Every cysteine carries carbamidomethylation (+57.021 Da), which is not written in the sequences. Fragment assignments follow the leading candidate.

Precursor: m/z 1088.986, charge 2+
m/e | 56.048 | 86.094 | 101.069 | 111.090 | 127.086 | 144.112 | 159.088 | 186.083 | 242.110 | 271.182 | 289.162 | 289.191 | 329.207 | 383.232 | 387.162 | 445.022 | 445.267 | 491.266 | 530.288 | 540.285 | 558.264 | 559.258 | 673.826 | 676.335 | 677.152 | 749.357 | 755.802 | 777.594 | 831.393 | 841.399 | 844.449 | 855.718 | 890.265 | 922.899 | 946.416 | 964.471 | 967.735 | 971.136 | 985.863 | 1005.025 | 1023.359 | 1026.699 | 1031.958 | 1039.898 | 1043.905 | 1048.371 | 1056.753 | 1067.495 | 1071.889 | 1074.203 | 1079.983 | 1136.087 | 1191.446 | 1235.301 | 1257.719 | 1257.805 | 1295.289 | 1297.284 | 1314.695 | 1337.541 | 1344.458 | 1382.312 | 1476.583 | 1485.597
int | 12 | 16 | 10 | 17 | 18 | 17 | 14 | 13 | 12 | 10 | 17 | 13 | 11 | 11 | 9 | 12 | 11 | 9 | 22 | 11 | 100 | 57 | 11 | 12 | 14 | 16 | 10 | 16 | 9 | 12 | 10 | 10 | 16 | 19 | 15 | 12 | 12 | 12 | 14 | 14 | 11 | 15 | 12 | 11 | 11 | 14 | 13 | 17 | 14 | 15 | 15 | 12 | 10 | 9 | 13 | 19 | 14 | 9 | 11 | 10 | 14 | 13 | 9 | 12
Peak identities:
  289.162 y(2) +NR
  558.264 y(5) +PGD
  831.393 y(8) +SSV
  946.416 y(9) +D
  1337.541 y(12) +EMM
  530.288 b(5)
  387.162 y(3)-NH3
  676.335 b(6)-NH3
  1079.983 prec-H2O^2
Suggested sequence: TAVK[Carbamyl]SYFEMMDSSVPGDNR - 35%
Neutral mass: 2175.957 Da

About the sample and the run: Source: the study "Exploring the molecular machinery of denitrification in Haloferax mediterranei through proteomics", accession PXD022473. Species: Haloferax mediterranei ATCC 33500. Experimental condition: strain: R-4 (ATCC 33500); material: membrane fraction (detergent micelles); genotype: wild type; treatment: anaerobic with 50 mM nitrate (denitrifying); time: 6 days anaerobic incubation; medium: 20% salt water with 0.5% yeast extract; extract: Triton X-100 solubilised membrane proteins; method: reversed-phase peptide LC, positive ESI QTOF, Auto MS/MS. Protease for the digest: trypsin. Dissociation method: CID.